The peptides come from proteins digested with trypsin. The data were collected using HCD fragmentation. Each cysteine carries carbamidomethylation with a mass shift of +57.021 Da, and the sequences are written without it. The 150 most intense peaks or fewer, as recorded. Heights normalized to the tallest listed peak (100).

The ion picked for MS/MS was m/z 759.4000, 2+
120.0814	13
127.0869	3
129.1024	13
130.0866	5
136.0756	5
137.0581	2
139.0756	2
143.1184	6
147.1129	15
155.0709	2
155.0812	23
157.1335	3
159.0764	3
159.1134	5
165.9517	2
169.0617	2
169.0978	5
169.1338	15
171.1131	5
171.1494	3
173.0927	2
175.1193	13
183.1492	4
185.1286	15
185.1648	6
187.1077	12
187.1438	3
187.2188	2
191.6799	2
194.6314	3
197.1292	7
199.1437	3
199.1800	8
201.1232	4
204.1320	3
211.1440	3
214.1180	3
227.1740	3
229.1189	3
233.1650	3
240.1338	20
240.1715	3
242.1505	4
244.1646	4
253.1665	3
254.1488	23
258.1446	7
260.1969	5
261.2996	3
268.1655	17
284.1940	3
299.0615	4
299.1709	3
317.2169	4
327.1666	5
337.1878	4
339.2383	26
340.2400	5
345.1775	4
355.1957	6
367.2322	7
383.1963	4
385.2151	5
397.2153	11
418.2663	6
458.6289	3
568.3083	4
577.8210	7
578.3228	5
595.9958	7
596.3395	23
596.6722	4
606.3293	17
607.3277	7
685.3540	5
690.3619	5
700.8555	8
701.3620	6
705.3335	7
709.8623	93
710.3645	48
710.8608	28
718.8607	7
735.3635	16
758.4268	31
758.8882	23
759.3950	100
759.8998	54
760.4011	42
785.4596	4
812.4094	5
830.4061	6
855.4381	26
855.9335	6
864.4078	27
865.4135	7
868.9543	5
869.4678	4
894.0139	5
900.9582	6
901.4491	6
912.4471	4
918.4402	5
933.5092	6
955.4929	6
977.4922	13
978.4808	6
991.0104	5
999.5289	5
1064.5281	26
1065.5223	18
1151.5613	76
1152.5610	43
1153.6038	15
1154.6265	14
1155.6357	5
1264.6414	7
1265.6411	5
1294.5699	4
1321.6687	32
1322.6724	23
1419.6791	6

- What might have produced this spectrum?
  VPGISSIEQ[Deamidated]GMTGLK (confidence 99%)

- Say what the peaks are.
  127.09: int(PG-CO) | 129.10: y1-H2O | 130.09: y1-NH3 | 143.12: int(GI-CO) | 147.11: y1 | 155.08: int(PG) | 159.08: int(TG) | 169.13: a2 | 171.11: int(GI) | 197.13: b2 | 201.12: int(IS) | 240.13: int(GIS-H2O) | 254.15: b3 | 258.14: int(GIS) | 260.20: y2 | 268.17: int(PGI) | 317.22: y3 | 339.24: a4 | 340.24: a4 isotope | 345.18: int(GISS) | 355.20: int(PGIS) | 367.23: b4 | 418.27: y4 | 606.33: y6 | 607.33: y6 isotope | 700.86: y14-H2O++ | 701.36: y14-H2O++ isotope | 709.86: y14++ | 710.36: y14++ isotope | 710.86: y14++ 2nd isotope | 735.36: y7 | 759.40: precursor++ | 759.90: precursor++ isotope | 760.40: precursor++ 2nd isotope | 864.41: y8 | 865.41: y8 isotope | 977.49: y9 | 1064.53: y10 | 1065.52: y10 isotope | 1151.56: y11 | 1152.56: y11 isotope | 1264.64: y12 | 1265.64: y12 isotope | 1321.67: y13 | 1322.67: y13 isotope